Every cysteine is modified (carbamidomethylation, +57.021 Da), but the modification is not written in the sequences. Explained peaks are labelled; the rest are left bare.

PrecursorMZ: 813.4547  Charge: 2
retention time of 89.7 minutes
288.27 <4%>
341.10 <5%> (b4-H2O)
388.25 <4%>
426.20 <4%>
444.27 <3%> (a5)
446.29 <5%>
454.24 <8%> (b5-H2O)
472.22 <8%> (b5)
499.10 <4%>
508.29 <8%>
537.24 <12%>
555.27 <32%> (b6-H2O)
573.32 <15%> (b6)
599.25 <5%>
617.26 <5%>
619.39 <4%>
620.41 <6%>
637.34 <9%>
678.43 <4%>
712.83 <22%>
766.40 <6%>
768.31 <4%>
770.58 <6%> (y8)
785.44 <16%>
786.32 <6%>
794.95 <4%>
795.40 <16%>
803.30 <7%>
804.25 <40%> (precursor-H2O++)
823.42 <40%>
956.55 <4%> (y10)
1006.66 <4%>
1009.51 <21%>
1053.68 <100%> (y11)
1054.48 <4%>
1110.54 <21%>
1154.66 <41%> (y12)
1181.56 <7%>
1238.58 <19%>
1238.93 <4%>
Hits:
- ETAGLTPGEGGAILVLK | highly likely
Theoretical neutral mass: 1624.9036 Da
Precursor mass error: -5.4 ppm
Matched intensity: 49%
Cleavages seen: 4 of 16
Source protein: Uncharacterized protein (AB1Y20_012737, A0AB34ILH2)
Neutral mass: 1624.895 Da
Order taken from the database: E1-L5, G8-E9, G10-K17

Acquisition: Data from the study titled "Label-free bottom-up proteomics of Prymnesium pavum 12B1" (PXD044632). Taxonomy: Prymnesium parvum. Sample conditions: strain: 12B1; material: lyophilized cell pellet; extract: tryptic peptides (urea/SDS lysate). The enzyme used for digestion was trypsin. Fragmentation was carried out by CID, with Orbitrap Fusion as the instrument. Expect fragment mass errors of up to 0.5 m/z.